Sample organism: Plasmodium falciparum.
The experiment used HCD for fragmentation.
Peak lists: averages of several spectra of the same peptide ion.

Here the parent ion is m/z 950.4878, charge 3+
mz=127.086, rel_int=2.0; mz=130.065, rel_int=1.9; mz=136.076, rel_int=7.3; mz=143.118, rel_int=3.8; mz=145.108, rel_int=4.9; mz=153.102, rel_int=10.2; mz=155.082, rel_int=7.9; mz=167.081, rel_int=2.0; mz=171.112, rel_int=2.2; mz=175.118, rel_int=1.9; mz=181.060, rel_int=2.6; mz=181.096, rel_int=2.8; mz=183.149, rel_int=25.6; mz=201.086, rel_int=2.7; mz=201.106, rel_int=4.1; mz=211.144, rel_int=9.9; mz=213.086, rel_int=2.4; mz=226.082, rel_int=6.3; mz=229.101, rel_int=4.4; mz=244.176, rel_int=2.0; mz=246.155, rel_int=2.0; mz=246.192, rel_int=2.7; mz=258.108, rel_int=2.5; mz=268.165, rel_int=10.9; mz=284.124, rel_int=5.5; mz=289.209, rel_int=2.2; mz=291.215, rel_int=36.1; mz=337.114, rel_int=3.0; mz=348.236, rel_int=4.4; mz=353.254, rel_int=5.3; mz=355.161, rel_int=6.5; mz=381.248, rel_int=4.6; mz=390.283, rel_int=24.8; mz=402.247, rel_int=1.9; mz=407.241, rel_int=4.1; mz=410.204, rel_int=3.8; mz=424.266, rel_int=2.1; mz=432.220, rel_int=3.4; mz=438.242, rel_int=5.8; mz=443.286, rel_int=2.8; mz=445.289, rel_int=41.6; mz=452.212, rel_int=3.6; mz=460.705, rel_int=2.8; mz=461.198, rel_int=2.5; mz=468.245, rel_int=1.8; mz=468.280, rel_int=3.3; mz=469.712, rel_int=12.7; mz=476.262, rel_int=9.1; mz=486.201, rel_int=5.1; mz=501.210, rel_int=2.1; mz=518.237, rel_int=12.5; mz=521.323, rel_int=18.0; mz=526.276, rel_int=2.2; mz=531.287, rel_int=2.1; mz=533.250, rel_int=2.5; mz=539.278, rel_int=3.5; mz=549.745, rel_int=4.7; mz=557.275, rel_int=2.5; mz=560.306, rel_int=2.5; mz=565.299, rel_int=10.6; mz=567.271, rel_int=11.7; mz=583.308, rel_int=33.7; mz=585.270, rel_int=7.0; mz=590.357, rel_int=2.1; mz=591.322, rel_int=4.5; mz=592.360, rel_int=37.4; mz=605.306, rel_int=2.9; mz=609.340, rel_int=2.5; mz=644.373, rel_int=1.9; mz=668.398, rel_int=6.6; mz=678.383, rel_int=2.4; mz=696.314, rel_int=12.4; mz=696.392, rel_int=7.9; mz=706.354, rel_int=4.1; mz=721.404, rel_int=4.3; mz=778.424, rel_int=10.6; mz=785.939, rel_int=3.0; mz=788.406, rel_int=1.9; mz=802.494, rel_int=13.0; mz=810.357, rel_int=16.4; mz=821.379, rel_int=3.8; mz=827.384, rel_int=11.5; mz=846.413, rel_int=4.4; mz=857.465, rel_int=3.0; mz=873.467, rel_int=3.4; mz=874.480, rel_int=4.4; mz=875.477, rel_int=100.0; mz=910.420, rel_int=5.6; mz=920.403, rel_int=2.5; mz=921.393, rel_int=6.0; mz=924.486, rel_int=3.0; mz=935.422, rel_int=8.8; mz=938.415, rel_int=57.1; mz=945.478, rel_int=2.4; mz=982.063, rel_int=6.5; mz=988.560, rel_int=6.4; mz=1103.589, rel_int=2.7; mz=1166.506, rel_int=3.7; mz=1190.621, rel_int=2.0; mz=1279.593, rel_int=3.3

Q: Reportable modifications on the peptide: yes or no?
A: Yes, report an iTRAQ 4-plex tag on the N-terminus, carbamidomethylation on C3 and an iTRAQ 4-plex tag on K23.

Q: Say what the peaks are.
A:
y1 291.215
y2 390.283
y3 521.323
y4 592.360
y5 721.404
y6 778.424
y7 875.477
y7++ 438.242
y8 988.560
y9 1103.589
y10 1190.621
y14++ 785.939
b1 244.176
b2 407.241
b3 567.271
b4 696.314
b5 810.357
b6 938.415
b8 1166.506
b9 1279.593
y7-H2O 857.465
b6-H2O 920.403
b6-NH3 921.393
a3 539.278
a6 910.420
internal PG-CO 127.086
internal IG-CO 143.118
internal PG 155.082
internal IG 171.112
internal LP-CO 183.149
internal EA 201.086
internal PM-CO 201.106
internal LP 211.144
internal PM 229.101
internal GEA 258.108
internal PIG 268.165
internal PGE 284.124
internal PGEA 355.161
internal LPIG 381.248
internal PIGLS 468.280
internal PGEAM 486.201
internal PIGLSD 583.308
internal PGEAMV 585.270
internal PMLPIG 609.340
immonium Y 136.076
whole tag 145.108

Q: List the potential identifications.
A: [iTRAQ4plex]-VYC[Carbamidomethyl]ENQPMLPIGLSDIPGEAMVK[iTRAQ4plex] (0.99)